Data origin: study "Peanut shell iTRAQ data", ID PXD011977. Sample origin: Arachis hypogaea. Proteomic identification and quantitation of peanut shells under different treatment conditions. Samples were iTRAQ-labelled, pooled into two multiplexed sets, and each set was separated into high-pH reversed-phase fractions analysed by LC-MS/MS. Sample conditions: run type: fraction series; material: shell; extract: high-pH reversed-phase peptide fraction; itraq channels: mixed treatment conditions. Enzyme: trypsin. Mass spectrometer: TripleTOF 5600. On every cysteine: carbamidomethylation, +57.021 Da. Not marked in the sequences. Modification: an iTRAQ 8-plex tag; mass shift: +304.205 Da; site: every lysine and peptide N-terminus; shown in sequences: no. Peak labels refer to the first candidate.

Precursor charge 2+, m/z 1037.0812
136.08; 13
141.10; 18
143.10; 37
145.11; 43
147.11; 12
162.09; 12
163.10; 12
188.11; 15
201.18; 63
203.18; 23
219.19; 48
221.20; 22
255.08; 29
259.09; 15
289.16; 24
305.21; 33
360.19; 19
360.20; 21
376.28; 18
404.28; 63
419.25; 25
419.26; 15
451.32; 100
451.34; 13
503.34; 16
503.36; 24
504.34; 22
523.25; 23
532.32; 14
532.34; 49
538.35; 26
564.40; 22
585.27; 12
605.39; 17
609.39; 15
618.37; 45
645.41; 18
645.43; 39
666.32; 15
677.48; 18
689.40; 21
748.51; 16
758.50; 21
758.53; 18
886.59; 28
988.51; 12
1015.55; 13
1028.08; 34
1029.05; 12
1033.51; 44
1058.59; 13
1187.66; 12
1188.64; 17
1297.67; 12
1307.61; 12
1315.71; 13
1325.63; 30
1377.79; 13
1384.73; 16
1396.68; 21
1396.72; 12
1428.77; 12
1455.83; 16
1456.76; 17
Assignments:
m/z 451.32: y1
m/z 564.40: y2
m/z 677.48: y3
m/z 1384.73: y9
m/z 404.28: b1
m/z 503.36: b2
m/z 618.37: b3
m/z 689.40: b4
m/z 1033.51: b7
m/z 1325.63: b9
m/z 1396.68: b10
m/z 1307.61: b9-H2O
m/z 376.28: a1
m/z 1028.08: precursor-H2O 2+
m/z 136.08: immonium Y
Peptide candidates:
  VVDANDDYEALLK	0.99
PTMs: only the fixed ones
Formula: C78[13C]14H149N21[15N]2O30
Calculated mass: 2072.1251 Da
Precursor mass error: +11.0 ppm
Observed mass: 2072.148 Da